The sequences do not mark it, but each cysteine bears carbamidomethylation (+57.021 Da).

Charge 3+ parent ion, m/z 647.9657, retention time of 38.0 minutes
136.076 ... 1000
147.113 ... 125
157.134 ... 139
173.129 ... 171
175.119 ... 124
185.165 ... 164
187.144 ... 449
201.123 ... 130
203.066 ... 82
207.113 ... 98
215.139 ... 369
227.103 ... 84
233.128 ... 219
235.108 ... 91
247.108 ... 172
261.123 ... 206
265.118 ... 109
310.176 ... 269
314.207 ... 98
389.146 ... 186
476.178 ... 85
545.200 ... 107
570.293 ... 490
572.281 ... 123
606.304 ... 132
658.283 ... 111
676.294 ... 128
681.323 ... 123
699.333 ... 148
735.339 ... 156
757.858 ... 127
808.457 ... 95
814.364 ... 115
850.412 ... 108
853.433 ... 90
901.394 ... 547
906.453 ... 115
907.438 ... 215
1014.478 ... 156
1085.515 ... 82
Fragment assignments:
136.076  immonium Y
147.113  y(1)+
173.129  int(SI-CO)
201.123  int(SI)
203.066  int(SD)
207.113  int(YA-CO)
227.103  int(EP)
233.128  int(PY-CO)
235.108  int(YA)
261.123  int(PY)
265.118  a(2)+
310.176  y(2)+
389.146  b(3)-H2O+
476.178  b(4)-H2O+
570.293  y(4)+
676.294  b(6)-H2O+
699.333  y(5)+
814.364  y(6)+
901.394  y(7)+
1014.478  y(8)+
1085.515  y(9)+
Peptide matches: {"EYNSSIYAISDEPYYK": "confident, 99%"}
Mods: none
Theoretical neutral mass: 1940.8680 Da
Precursor mass error: +3.7 ppm
Matched intensity: 60%
Protein: Aminotransferase (Cthe_0580, A3DCY7)
Order not fixed by the main ion series: E1-Y7, P13-Y14

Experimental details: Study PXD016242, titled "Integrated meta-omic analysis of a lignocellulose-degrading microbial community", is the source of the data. Proteolytic enzyme: trypsin. Instrument used: Q Exactive. Fragmentation used: HCD.